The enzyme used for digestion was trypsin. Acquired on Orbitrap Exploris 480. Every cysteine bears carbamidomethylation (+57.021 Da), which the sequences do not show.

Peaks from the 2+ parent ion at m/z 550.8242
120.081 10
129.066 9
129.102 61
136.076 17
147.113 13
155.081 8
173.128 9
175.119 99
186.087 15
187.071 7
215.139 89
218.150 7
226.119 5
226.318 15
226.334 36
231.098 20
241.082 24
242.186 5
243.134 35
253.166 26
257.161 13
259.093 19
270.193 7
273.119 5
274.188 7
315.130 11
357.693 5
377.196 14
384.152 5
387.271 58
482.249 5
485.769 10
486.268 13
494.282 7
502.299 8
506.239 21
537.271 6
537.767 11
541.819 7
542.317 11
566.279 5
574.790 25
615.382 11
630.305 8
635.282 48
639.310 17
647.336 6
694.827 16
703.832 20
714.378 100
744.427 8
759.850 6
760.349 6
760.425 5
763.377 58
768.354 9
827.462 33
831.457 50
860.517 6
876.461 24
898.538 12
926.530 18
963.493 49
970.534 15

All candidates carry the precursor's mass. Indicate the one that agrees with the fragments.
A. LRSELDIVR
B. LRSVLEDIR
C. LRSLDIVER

Option: A; peptide: LRSELDIVR. Matches (b and y ions) = 14 for A, 6 for B and 6 for C.

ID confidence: near certain
Fragment assignments: y1+ = 175.119, y2+ = 274.188, y3+ = 387.271, y4+ = 502.299, y5+ = 615.382, y6+ = 744.427, y7+ = 831.457, y8++ = 494.282, b2+ = 270.193, b4+ = 486.268, b6+ = 714.378, b6++ = 357.693, b7+ = 827.462, b8+ = 926.530, y2-NH3+ = 257.161, y8-NH3+ = 970.534, y8-NH3++ = 485.769, b2-NH3+ = 253.166, a8+ = 898.538, prec-H2O++ = 541.819, prec-NH3++ = 542.317
Apparently also in the isolation window: LEEEGQSLKEEMAR, 3+, precursor 550.27. Ions: b2+ = 243.134, y3+ = 377.196, y4+ = 506.239, y5+ = 635.282, y6+ = 763.377, y7+ = 876.461, y8+ = 963.493